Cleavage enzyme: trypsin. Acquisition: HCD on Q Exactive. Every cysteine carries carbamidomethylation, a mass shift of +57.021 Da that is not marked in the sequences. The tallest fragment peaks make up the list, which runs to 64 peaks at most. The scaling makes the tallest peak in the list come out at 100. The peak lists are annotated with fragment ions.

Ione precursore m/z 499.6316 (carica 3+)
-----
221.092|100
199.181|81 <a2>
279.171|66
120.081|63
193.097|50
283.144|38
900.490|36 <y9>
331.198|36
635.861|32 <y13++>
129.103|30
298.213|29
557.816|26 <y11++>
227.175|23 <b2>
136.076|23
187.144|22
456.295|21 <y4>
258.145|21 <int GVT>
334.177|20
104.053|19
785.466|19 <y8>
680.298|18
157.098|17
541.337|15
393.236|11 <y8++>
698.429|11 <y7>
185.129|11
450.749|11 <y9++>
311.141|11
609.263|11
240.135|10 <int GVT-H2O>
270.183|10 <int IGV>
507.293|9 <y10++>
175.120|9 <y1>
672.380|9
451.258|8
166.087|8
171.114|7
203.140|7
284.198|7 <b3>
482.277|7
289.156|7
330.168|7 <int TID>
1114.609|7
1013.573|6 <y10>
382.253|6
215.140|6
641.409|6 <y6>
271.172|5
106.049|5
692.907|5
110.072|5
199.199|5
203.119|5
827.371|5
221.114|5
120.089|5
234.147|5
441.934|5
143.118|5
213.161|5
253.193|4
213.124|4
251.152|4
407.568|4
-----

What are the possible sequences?
IIGVTIDSGGKPALR (0.99)
Further peaks fit a co-eluting peptide: HIEDNAFMPLPSK (3+), giving y2 at 234.15; b2 at 251.15; y3 at 331.20; y5 at 541.34; b5 at 609.26; y6 at 672.38; b6 at 680.30; b7 at 827.37